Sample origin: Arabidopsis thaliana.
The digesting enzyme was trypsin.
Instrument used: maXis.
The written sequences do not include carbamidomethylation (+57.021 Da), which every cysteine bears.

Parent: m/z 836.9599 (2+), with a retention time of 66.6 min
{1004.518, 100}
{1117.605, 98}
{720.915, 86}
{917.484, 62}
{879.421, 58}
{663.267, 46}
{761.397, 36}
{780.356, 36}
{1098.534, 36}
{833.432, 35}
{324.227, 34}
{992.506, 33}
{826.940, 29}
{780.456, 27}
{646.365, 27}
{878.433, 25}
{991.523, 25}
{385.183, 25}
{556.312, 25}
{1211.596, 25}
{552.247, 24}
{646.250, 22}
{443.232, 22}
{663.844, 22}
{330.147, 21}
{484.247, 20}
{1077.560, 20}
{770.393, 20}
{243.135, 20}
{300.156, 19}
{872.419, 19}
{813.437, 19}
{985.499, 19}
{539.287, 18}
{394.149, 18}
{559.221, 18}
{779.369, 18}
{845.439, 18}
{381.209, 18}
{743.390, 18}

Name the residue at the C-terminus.
Residue: arginine (R).

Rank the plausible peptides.
TMPLILSGVDVVAMAR
Estimated confidence: 99%

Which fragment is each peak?
324.227 internal PLI, 330.147 b3+, 443.232 b4+, 556.312 b5+, 646.365 y6+, 720.915 y14++, 743.390 y7-H2O+, 761.397 y7+, 917.484 y9+, 1004.518 y10+, 1117.605 y11+

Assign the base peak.
The peak at m/z 1004.518 belongs to y10+, i.e. the last 10 residues (SGVDVVAMAR), charge 1+.